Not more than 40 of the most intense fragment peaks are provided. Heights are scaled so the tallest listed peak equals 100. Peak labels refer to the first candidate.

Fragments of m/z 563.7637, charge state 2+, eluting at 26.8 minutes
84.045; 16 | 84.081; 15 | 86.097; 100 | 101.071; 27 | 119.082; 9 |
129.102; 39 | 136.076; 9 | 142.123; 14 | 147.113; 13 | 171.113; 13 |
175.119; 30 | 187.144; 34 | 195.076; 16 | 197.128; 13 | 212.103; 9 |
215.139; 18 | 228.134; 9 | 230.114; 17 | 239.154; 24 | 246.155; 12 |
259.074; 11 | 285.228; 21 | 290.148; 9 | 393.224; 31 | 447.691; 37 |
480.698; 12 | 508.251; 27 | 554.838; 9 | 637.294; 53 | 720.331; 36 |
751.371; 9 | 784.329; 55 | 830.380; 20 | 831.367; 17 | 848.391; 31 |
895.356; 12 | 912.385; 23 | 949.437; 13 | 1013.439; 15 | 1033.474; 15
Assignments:
- 86.097: immonium L/I
- 784.329: y6
- 637.294: y5
- 447.691: y7-H2O++
- 720.331: y6-CH4SO
- 187.144: a2
- 393.224: y3
- 848.391: y7-CH4SO
- 175.119: y1
- 508.251: y4
- 101.071: immonium Q
- 912.385: y7
- 215.139: b2
- 230.114: internal-TQ
- 84.045: immonium E-H2O
- 1013.439: y8
- 949.437: y8-CH4SO
- 197.128: b2-H2O
- 246.155: y2
- 895.356: y7-NH3
- 212.103: internal-TQ-H2O
Sequence: LTQM[Oxidation]EDFAR
Estimated confidence: confident
Modified residues: oxidation on M4; Calculated mass: 1125.5125 Da; Explained intensity: 68%; Backbone bonds with an ion: 8 of 8; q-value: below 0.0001; Protein: Zinc finger ZPR1-type domain-containing protein (SMACR_06257, A0A8S8ZHM8); Residues: 176-184; Taxon: Sordaria macrospora; Precursor neutral mass: 1125.513 Da; Residues the ladder does not order: none

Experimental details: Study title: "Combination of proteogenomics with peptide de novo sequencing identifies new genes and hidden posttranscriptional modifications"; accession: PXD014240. Sample source (organism): Sordaria macrospora. Sample details: strain: R19027 (wild type); genotype: wild type; genome: PRJNA391581; material: mycelium; time: 7 days; medium: BMM liquid medium; method: trypsin digestion, pH 8. Digest: trypsin.